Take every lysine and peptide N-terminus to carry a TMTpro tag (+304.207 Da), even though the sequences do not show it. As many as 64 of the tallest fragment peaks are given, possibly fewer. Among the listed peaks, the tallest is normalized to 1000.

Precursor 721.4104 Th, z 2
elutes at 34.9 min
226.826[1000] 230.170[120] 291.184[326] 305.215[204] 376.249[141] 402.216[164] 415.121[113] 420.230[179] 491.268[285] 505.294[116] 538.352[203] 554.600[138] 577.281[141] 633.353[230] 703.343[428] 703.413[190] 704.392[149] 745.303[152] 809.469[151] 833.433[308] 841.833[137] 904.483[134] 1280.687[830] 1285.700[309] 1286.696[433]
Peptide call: AEQAEASK
Conf.: 0.99
Next best: -
Monoisotopic mass: 1440.8070 Da; Error: -0.5 ppm; Share of listed intensity explained: 23%; Precursor neutral mass: 1440.806 Da
What each peak is: {"b5": 833.43, "b3": 633.35, "intact tag": 305.22, "y2": 538.35, "y5": 809.47, "b4": 704.39, "b1": 376.25, "b2": 505.29}

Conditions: Sample: Bdellovibrio bacteriovorus HD100. The sample: strain: HD100 and K-12 MG1655; material: cell pellet; genotype: wild type; medium: Ca/HEPES buffer. The digestion used trypsin. Source instrument: Orbitrap Fusion Lumos.